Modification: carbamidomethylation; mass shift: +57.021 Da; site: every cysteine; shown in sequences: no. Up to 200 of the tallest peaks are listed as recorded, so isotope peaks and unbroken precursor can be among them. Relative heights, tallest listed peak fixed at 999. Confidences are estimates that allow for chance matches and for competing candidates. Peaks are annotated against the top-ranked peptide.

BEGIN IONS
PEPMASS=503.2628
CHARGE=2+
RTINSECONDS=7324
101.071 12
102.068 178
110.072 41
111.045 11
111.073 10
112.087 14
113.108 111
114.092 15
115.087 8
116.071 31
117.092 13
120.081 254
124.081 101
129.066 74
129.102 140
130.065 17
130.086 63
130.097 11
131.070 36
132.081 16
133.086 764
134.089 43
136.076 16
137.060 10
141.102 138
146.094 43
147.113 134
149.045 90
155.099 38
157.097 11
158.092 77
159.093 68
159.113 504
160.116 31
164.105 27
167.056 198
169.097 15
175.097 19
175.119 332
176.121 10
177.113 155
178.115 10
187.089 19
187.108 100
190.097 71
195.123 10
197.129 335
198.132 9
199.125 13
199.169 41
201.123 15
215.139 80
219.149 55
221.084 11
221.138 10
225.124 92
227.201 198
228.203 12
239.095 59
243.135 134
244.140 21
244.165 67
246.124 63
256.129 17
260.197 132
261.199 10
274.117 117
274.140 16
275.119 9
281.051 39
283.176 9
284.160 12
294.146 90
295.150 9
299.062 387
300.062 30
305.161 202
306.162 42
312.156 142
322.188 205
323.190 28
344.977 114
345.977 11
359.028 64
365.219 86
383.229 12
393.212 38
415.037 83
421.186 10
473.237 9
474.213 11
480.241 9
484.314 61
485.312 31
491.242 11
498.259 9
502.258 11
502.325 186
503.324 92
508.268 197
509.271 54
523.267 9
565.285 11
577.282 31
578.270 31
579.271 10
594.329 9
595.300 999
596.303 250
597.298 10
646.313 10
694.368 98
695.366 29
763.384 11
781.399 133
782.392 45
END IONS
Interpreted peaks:
y1: 175.119
y2: 322.188
y3: 508.268
y4: 595.300
y5: 694.368
y6: 781.399
b2: 225.124
b3: 312.156
b5: 498.259
y1-NH3: 158.092
y2-NH3: 305.161
y3-NH3: 491.242
y4-NH3: 578.270
y6-H2O: 763.384
b3-H2O: 294.146
b4-H2O: 393.212
b5-H2O: 480.241
a2: 197.129
a3: 284.160
internal SVS-H2O: 256.129
internal SVS: 274.140
internal SWF: 421.186
immonium Q: 101.071
immonium R-NH3: 112.087
immonium F: 120.081
immonium W: 159.093
y1 isotope: 176.121
a2 isotope: 198.132
b3-H2O isotope: 295.150
y2-NH3 isotope: 306.162
y2 isotope: 323.190
y3 isotope: 509.271
y4-NH3 isotope: 579.271
y4 isotope: 596.303
y5 isotope: 695.366
Leading candidate: [Gln->pyro-Glu]-QISVSWFR, secure
Calculated mass: 1004.5080 Da; Explained intensity: 40%; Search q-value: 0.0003; Neutral mass: 1004.511 Da; Residues the ladder does not order: Q1-I2

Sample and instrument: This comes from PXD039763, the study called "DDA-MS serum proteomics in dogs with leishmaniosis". Taxonomy: Canis lupus familiaris. Sample conditions: material: serum; extract: SCX elution 100 mM NH4HCO3. Protease: trypsin. Instrument: Q Exactive.